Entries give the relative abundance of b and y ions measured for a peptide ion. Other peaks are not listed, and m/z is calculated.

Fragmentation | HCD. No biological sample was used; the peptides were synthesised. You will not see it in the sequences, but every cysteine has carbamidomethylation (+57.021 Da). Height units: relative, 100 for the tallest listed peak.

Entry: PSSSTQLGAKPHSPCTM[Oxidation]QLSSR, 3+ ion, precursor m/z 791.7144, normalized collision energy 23
548.250 40 y9++
588.262 32 b6
591.766 30 y10++
596.309 42 b12++
639.826 60 b13++
701.346 39 b7
708.822 50 y12++
772.869 33 y13++
808.388 32 y14++
836.898 100 y15++
893.440 75 y16++
957.470 54 y17++
957.500 54 b10
1007.993 62 y18++
1095.026 50 y20++
1138.542 65 y21++

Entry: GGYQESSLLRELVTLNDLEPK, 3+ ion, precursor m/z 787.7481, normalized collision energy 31
115.050 1 b2
147.113 8 y1
244.166 100 y2
278.114 23 b3
373.208 7 y3
406.172 10 b4
414.727 1 y7++
465.251 2 y8++
486.292 15 y4
514.785 2 y9++
535.215 8 b5
546.278 5 b10++
601.319 7 y5
610.799 10 b11++
622.247 2 b6
667.341 5 b12++
713.899 10 y12++
715.362 23 y6
716.875 2 b13++
767.399 4 b14++
770.441 11 y13++
826.983 8 y14++
828.446 17 y7
870.499 16 y15++
914.015 52 y16++
929.494 41 y8
935.447 2 b9
978.536 54 y17++
1028.562 28 y9
1042.565 25 y18++
1141.646 3 y10
1220.591 9 b11
1270.689 2 y11
1333.675 6 b12
1432.743 5 b13
1533.791 1 b14

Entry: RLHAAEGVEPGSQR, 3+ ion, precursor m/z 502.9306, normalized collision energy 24
175.119 2 y1
204.129 1 b3++
224.119 1 y4++
239.648 6 b4++
270.192 1 b2
272.646 55 y5++
275.166 11 b5++
303.178 2 y2
337.167 3 y6++
339.688 15 b6++
368.198 48 b7++
386.701 1 y7++
390.210 2 y3
407.251 5 b3
415.212 1 y8++
417.733 31 b8++
447.231 10 y4
478.288 4 b4
479.733 1 y9++
482.254 79 b9++
515.252 1 y10++
530.780 2 b10++
544.284 100 y5
549.326 6 b5
550.770 1 y11++
559.291 1 b11++
619.300 1 y12++
666.836 1 b13++
673.326 23 y6
678.368 6 b6
735.390 16 b7
772.395 2 y7
829.416 5 y8
834.458 11 b8
958.459 3 y9
963.501 12 b9
1029.496 1 y10
1100.533 1 y11

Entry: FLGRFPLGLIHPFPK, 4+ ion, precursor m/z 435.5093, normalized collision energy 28
147.113 7 y1
237.645 1 b4++
244.166 26 y2
244.647 6 y4++
261.160 7 b2
313.176 13 y5++
318.181 1 b3
359.705 2 b6++
369.719 7 y6++
373.562 2 y10+++
391.234 6 y3
416.247 1 b7++
426.261 2 y7++
450.268 1 b12+++
454.771 13 y8++
474.282 4 b4
488.287 31 y4
493.626 100 y13+++
511.313 3 y9++
531.321 57 y14+++
559.840 4 y10++
621.351 4 b5
625.346 11 y5
674.898 9 b12++
738.430 7 y6
739.935 1 y13++
851.514 2 y7
888.509 1 b8
908.535 8 y8
1001.593 2 b9
1114.677 2 b10

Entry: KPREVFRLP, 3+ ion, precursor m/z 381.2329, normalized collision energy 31
116.071 5 y1
229.155 1 y2
379.221 1 b6++
385.256 1 y3
458.772 7 y7++
507.298 100 y8++
532.324 4 y4
631.393 2 y5
760.435 4 y6

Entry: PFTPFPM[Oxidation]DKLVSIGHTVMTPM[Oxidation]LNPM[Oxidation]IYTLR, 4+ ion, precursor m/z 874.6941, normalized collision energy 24
175.119 11 y1
245.128 15 b2
346.176 19 b3
389.251 5 y3
455.247 81 y7++
512.268 7 y8++
552.314 13 y4
665.398 12 y5
672.342 4 b18+++
690.854 21 y11++
769.395 4 y20+++
787.388 16 b21+++
842.432 11 b15++
856.433 20 y14++
863.097 14 b23+++
909.486 100 y7
1018.516 7 y26+++
1023.529 22 y8
1036.509 10 b27+++
1058.534 33 b19++
1060.539 13 y18++
1084.549 6 y28+++
1136.613 7 y9
1180.578 11 b21++
1190.591 6 b10
1294.141 9 b23++